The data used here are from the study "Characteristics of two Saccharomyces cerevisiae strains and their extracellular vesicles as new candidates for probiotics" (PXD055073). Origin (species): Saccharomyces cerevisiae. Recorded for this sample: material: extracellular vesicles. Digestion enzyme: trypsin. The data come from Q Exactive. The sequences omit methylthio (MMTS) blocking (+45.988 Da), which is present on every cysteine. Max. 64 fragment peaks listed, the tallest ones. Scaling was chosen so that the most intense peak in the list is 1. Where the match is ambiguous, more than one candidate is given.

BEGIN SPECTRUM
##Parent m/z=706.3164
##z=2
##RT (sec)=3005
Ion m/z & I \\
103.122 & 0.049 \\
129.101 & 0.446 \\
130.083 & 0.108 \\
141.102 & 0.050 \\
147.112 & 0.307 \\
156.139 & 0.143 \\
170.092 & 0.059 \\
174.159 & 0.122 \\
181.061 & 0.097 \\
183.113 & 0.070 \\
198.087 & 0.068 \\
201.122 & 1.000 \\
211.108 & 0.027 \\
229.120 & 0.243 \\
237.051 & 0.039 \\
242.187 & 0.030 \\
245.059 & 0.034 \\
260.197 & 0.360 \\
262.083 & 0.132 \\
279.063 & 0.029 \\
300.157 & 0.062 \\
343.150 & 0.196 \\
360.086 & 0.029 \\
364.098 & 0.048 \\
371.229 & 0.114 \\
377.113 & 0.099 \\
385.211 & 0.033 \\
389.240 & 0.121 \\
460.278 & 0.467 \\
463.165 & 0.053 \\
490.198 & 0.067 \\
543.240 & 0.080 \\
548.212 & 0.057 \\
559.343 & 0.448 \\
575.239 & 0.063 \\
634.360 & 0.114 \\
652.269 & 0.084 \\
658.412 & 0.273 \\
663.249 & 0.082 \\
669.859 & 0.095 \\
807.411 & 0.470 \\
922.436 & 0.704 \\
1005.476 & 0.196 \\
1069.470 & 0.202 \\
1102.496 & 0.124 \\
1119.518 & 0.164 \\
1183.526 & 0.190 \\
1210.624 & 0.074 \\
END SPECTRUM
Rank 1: DLNM[Oxidation]DCVVAEIK 99%
Chemical formula: C57H98N14O21S3; Mass error: -0.8 ppm; Precursor neutral mass: 1410.618 Da; Order not shown by the fragments: D1-L2
Peak assignments:
* 129.101 = y1-H2O
* 147.112 = y1
* 201.122 = a2
* 211.108 = b2-H2O
* 229.120 = b2
* 242.187 = y2-H2O
* 260.197 = y2
* 300.157 = VAE internal
* 364.098 = DCV internal
* 371.229 = y3-H2O
* 377.113 = NM[Oxidation]D internal
* 389.240 = y3
* 460.278 = y4
* 463.165 = DCVV internal
* 490.198 = b4
* 559.343 = y5
* 658.412 = y6
* 807.411 = y7
* 922.436 = y8
* 1005.476 = y9-CH4SO
* 1069.470 = y9
* 1119.518 = y10-CH4SO
* 1183.526 = y10